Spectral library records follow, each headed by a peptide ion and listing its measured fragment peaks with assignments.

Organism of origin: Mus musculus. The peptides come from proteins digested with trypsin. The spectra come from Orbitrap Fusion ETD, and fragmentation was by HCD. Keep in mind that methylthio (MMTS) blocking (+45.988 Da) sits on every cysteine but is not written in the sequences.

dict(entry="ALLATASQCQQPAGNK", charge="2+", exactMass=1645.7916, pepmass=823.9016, MZ=[129.101, 157.133, 171.076, 173.578, 185.128, 186.124, 188.103, 226.118, 235.118, 256.165, 268.166, 298.212, 315.130, 318.177, 339.202, 345.188, 452.288, 469.244, 486.267, 507.212, 523.323, 545.329, 597.298, 610.780, 628.344, 806.393, 844.420, 845.421, 891.384, 935.457, 992.514, 1019.436, 1088.509, 1089.494, 1106.474, 1162.619, 1177.513, 1220.556, 1278.560, 1349.594], height=[0.07, 0.15, 0.12, 0.36, 0.30, 0.07, 0.07, 0.10, 0.08, 0.14, 0.08, 0.22, 0.09, 0.10, 0.12, 0.09, 0.08, 0.08, 0.79, 0.07, 0.07, 0.08, 0.13, 0.18, 0.17, 0.07, 0.08, 0.13, 0.22, 0.16, 0.10, 0.08, 0.07, 0.11, 0.37, 0.07, 0.22, 1.00, 0.27, 0.15], assignment=["y1-H2O+", "a2+", "", "", "b2+", "", "", "int. QP", "", "", "", "b3+", "", "y3+", "", "", "b5-H2O+", "y5-NH3+", "y5+", "", "b6-H2O+", "", "y6-NH3+", "", "", "", "", "", "y8+", "", "", "y9+", "", "", "y10+", "", "y11+", "", "y12+", "y13+"])
Posterior probability: 0.99

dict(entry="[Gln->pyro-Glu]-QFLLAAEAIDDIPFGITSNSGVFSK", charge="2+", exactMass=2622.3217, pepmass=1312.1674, MZ=[173.574, 234.145, 272.124, 302.150, 343.161, 372.192, 381.213, 385.208, 456.245, 457.281, 485.276, 537.304, 544.227, 556.313, 615.263, 624.335, 627.350, 686.300, 717.355, 738.379, 756.393, 825.410, 827.429, 926.458, 932.484, 940.511, 943.457, 960.478, 1039.542, 1096.563, 1107.548, 1243.633, 1322.674, 1323.667, 1340.683, 1453.768, 1568.798, 1683.822, 1796.907, 1868.948], height=[0.05, 0.06, 0.08, 0.03, 0.08, 0.26, 0.15, 0.06, 0.05, 0.14, 0.62, 0.07, 0.05, 0.94, 0.06, 0.10, 0.55, 0.05, 0.03, 0.08, 0.46, 0.14, 0.39, 0.28, 0.03, 0.08, 0.03, 0.06, 0.03, 0.13, 0.03, 0.04, 0.06, 0.09, 1.00, 0.07, 0.05, 0.10, 0.04, 0.03], assignment=["", "y2+", "int. AAE", "int. PFG", "int. AAEA", "b3+", "y3+", "int. LAAE", "", "a4+", "b4+", "y5+", "", "b5+", "", "y6+", "b6+", "", "", "y7+", "b7+", "y8+", "b8+", "y9+", "", "b9+", "", "", "y10+", "y11+", "", "y12+", "y13-H2O+", "y13-NH3+", "y13+", "y14+", "y15+", "y16+", "y17+", ""])
Posterior probability: 0.99